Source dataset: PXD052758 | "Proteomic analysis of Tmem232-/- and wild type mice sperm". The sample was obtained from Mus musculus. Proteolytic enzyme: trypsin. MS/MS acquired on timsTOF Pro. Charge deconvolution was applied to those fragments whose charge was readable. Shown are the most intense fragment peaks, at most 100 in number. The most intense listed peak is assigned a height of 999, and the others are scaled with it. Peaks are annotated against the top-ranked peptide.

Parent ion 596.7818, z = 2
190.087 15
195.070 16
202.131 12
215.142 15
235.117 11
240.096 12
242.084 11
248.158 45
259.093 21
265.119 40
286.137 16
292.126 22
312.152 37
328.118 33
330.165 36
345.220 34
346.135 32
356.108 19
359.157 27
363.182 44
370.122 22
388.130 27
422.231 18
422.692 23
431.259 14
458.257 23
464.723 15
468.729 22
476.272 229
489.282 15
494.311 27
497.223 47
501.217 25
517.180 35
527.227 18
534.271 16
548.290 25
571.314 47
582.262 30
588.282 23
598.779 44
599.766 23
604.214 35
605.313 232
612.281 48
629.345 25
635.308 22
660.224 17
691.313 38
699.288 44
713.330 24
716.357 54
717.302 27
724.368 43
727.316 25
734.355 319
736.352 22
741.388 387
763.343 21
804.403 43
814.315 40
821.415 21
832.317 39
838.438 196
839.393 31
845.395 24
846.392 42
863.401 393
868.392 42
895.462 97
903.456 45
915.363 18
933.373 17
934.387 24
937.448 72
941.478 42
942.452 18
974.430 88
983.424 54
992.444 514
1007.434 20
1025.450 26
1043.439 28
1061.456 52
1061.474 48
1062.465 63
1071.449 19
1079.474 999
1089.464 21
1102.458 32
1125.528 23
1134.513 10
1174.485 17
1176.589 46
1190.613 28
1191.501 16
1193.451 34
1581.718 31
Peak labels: y9 1079.474; y8 992.444; y7 863.401; y6 734.355; y5 605.313; y4 476.272; y8-H2O 974.430; y9-H2O M+1 1062.465; y9-H2O 1061.456; y2 248.158; b6-H2O 699.288; y3 363.182; b3-H2O 312.152; b3 330.165; internal EEEE 517.180; b6 717.302; internal EEEL 501.217; y7-H2O 845.395; y5-NH3 588.282; y4-H2O 458.257; internal EE 259.093
ID: ISEEEELDTK 0.99
Formula: C49H81N11O23 | Intensity explained: 54% | Bonds covered: 8 of 9 | Source protein: Astrocytic phosphoprotein PEA-15 (Pea15, Q62048) | Protein's organism: Mus musculus | Observed mass: 1191.549 Da